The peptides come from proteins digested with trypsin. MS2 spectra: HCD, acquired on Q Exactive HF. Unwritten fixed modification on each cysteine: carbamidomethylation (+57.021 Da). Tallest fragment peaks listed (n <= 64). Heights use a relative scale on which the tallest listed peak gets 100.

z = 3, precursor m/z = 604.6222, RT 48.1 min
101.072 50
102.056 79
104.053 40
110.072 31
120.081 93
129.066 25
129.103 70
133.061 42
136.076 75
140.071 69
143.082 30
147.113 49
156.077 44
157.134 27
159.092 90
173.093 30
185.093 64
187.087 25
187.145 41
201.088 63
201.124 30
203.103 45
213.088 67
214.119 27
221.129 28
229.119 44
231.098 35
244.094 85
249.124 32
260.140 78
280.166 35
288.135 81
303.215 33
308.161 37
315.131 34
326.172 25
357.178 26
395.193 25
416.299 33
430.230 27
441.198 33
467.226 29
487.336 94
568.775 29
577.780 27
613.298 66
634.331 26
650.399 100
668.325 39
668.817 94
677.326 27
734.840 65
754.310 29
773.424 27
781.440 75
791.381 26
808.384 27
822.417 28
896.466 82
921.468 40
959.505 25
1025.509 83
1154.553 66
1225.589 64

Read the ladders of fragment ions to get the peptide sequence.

For the precursor at m/z 604.6222 in charge state 3+, the neutral mass is 1810.845 Da.

y ions, from the C-terminus, starting at water plus a proton (19.018):
y1 147.113: +128.095 = K
y2 303.215: +156.102 = R
y3 416.299: +113.084 = L/I
y4 487.336: +71.037 = A
y5 650.399: +163.063 = Y
y6 781.440: +131.041 = M
y7 896.466: +115.026 = D
y8 1025.509: +129.043 = E
y9 1154.553: +129.044 = E
y10 1225.589: +71.036 = A
Last y ion to MH+: 586.26 = a gap, left open

Putting the steps together: {586.26}AEEDMYALRK. This is not a full sequence. I and L are not distinguished.

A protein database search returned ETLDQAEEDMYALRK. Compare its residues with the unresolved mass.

586.26 = ETLDQ (calculated 586.260)
Its calculated mass is 1810.841 Da, and the precursor gives 1810.845.

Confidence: 0.99
Peak identities: 147.11 y1; 303.22 y2; 416.30 y3; 487.34 y4; 650.40 y5; 781.44 y6; 896.47 y7; 1025.51 y8; 1154.55 y9; 577.78 y9^2; 1225.59 y10; 613.30 y10^2; 677.33 y11^2; 734.84 y12^2; 791.38 y13^2; 231.10 b2; 129.10 y1-18; 568.78 y9-18^2; 668.33 y11-18^2; 668.82 y11-17^2; 213.09 b2-18; 326.17 b3-18; 441.20 b4-18; 102.06 a1; 203.10 a2; 173.09 AE-28 internal; 201.09 AE internal; 201.12 LD-28 internal; 229.12 LD internal; 244.09 DQ internal; 315.13 DQA internal; 357.18 LDQ internal; 101.07 Imm-Q; 104.05 Imm-M; 136.08 Imm-Y